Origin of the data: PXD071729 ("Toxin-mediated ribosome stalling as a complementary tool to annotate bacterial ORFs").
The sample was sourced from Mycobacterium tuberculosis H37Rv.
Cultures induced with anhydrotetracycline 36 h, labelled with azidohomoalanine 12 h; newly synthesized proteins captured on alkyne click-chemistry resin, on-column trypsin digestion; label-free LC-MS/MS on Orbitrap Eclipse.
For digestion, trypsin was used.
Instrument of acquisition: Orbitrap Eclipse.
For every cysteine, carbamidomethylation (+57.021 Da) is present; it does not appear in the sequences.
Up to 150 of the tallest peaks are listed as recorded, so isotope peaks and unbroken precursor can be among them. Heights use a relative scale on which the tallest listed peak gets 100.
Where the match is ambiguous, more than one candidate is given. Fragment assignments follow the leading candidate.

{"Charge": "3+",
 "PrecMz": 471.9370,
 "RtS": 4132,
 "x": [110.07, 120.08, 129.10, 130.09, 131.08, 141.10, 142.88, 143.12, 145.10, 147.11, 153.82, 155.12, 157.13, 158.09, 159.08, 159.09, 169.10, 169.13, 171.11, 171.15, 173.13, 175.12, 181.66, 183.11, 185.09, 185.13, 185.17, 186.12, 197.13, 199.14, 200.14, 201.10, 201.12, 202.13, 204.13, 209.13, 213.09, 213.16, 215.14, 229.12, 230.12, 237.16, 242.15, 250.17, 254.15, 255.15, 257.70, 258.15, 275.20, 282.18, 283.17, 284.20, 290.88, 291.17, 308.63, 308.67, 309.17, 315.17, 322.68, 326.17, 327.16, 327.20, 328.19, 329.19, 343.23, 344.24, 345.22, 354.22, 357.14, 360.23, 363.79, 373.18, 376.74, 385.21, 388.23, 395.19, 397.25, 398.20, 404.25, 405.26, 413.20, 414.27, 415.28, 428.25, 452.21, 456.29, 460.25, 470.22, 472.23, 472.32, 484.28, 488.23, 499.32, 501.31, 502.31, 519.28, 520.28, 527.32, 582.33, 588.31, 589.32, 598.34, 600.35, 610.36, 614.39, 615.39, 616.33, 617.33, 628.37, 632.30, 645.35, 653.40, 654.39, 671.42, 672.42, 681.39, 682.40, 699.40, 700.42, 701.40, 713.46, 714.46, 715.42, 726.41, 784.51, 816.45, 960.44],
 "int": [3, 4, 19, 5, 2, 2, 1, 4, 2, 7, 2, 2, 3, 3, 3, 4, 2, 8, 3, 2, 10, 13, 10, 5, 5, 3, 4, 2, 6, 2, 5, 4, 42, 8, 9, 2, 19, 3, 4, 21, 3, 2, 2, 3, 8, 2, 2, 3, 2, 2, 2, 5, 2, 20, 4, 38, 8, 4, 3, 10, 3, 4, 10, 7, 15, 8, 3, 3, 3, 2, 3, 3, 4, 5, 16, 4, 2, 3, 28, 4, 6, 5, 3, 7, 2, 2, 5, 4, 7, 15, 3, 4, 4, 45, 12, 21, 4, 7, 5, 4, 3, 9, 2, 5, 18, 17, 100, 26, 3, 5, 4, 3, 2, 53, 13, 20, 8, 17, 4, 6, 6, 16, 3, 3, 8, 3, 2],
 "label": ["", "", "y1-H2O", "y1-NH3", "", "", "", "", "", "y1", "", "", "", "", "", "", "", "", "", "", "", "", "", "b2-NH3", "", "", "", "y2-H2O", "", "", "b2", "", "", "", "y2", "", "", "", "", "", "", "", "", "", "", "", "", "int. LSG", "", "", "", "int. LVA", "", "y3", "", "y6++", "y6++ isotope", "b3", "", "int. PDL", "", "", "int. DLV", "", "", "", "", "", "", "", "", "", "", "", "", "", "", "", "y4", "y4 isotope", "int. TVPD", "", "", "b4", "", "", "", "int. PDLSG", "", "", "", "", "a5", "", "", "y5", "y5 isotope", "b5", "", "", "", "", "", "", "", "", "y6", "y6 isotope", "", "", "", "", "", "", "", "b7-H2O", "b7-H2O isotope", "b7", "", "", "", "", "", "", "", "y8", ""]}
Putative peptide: AKDLVATVPDLSGK, 99%
Mods: none; Formula: C62H108N16O21; Calculated mass: 1412.7875 Da; Mass error: +1.2 ppm; Share of listed intensity explained: 39%; Bond coverage: 12 of 13; Order not fixed by the main ion series: A1-K2
Probable co-eluting peptide: ASLGIIAAAR/2 at m/z 471.79, with 159.08 (b2); 175.12 (y1); 388.23 (y4); 501.31 (y5); 671.42 (y7); 784.51 (y8)